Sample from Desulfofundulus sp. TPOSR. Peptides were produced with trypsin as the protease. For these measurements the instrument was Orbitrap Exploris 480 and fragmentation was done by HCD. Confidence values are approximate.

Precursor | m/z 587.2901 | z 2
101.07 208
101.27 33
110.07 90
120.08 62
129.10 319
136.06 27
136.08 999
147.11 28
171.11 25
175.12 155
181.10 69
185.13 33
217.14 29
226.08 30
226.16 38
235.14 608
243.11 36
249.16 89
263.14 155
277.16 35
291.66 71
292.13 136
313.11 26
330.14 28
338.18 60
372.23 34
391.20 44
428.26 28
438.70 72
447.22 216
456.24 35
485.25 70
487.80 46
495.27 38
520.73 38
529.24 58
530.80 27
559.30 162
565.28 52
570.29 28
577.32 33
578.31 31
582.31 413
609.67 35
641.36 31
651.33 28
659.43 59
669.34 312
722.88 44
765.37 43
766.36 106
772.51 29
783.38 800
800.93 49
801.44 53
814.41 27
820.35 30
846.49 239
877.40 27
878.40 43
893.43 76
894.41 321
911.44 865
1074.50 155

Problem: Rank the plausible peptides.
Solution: VYQNSPFYR 99%

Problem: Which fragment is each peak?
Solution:
ion	m/z
imm Q	101.07
imm F	120.08
imm Y	136.08
y1	175.12
a2	235.14
internal QN	243.11
b2	263.14
y4^2+	291.66
internal YQ	292.13
internal QNS	330.14
y2	338.18
b3	391.20
y7-H2O^2+	447.22
y3	485.25
y8-NH3^2+	529.24
y4-NH3	565.28
y4	582.31
y5-H2O	651.33
y5	669.34
y6-H2O	765.37
y6-NH3	766.36
y6	783.38
y7-H2O	893.43
y7-NH3	894.41
y7	911.44
y8	1074.50

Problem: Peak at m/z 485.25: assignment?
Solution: m/z 485.25 corresponds to y3, i.e. the last 3 residues (FYR), charge 1+.

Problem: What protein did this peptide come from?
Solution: Phenylacetate-coenzyme A ligase (SAMN02745219_00225, A0A1M6APC6, Desulfofundulus thermosubterraneus), residues 33 to 41.